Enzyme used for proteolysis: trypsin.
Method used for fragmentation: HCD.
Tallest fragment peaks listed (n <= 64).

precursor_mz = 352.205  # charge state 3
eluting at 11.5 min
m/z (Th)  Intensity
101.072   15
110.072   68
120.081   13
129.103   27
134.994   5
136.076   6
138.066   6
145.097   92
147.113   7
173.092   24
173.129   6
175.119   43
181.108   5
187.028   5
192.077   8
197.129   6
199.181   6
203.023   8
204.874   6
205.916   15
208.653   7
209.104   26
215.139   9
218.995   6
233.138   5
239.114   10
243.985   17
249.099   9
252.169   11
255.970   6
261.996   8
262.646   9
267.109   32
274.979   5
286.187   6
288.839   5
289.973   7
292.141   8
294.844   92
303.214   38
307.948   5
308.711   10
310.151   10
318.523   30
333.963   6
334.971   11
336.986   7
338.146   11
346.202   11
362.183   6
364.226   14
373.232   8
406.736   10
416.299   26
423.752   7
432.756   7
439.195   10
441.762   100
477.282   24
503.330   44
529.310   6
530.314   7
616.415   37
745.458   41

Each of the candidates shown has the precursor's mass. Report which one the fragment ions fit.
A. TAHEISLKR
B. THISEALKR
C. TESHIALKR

Answer A: TAHEISLKR.

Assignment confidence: 99%
Fragment ions:
110.07	imm. H
145.10	a2
173.09	b2
175.12	y1
181.11	int AH-CO
208.65	y3^2
209.10	int AH
239.11	int HE-CO
249.10	int HE-H2O
252.17	y4^2
267.11	int HE
286.19	y2-NH3
292.14	b3-H2O
294.84	y7^3
303.21	y2
308.71	y5^2
310.15	b3
318.52	y8^3
338.15	int AHE
346.20	precursor-H2O^3
364.23	y6-H2O^2
373.23	y6^2
416.30	y3
432.76	y7-H2O^2
439.20	b4
441.76	y7^2
477.28	y8^2
503.33	y4
616.42	y5
745.46	y6